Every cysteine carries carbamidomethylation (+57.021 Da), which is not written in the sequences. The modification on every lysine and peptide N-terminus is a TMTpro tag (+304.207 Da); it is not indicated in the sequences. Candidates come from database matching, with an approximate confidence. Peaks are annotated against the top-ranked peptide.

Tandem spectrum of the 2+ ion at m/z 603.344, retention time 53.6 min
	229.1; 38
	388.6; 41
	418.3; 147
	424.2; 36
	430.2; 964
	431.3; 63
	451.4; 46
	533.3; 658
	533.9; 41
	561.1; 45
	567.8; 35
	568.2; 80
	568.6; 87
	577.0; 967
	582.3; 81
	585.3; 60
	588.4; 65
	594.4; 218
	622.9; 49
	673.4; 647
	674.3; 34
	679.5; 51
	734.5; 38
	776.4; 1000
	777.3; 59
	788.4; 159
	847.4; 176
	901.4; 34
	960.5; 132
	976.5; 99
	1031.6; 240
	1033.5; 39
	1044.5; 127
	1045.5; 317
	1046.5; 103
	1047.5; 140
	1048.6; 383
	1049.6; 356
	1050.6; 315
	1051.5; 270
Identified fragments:
430.2	y4
673.4	y6
788.4	y7
418.3	b1
533.3	b2
776.4	b4
847.4	b5
960.5	b6
1031.6	b7
229.1	y2-NH3
594.4	p-H2O^2
431.3	y4+i
674.3	y6+i
777.3	b4+i
Matches: {"IDQDALAR": "firm, 99%"}
Mods: only the fixed ones
Chemical formula: C45[13C]7H89N13[15N]2O17
Calculated mass: 1204.6736 Da
Explained intensity: 54%
Backbone bonds with an ion: 6 of 7
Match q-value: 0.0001

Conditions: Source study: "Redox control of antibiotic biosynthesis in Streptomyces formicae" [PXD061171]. Material from Streptomyces formicae was analysed. Conditions of this sample: material: whole-cell biomass; medium: SFM agar; time: 5 days growth. The proteins underwent trypsin digestion. The spectra come from Orbitrap Eclipse, and fragmentation was by CID. Expect fragment mass errors of up to 0.5 m/z.